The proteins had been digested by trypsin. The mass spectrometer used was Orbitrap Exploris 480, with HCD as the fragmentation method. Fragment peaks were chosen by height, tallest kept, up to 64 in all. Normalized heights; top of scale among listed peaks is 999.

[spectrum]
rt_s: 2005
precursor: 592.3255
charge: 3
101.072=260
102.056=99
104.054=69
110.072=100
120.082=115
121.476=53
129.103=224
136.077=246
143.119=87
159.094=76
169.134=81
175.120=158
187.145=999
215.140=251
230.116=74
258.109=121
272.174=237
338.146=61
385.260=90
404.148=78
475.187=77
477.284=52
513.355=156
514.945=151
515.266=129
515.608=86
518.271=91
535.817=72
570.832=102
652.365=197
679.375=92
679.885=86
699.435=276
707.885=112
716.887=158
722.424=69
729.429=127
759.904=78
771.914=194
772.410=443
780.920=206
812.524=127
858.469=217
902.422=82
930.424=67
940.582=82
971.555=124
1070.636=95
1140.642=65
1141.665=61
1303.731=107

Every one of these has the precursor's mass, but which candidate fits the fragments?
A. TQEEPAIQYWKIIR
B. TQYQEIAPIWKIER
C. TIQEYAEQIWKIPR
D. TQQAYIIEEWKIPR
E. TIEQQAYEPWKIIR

TIQEYAEQIWKIPR (C).

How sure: 99%
Annotated peaks:
175.120: y1
272.174: y2
385.260: y3
513.355: y4
699.435: y5
812.524: y6
940.582: y7
570.832: y9++
1303.731: y10
652.365: y10++
716.887: y11++
780.920: y12++
215.140: b2
707.885: y11-H2O++
771.914: y12-H2O++
772.410: y12-NH3++
187.145: a2
230.116: int. QE-CO
258.109: int. QE
101.072: Imm-Q
102.056: Imm-E
136.077: Imm-Y
159.094: Imm-W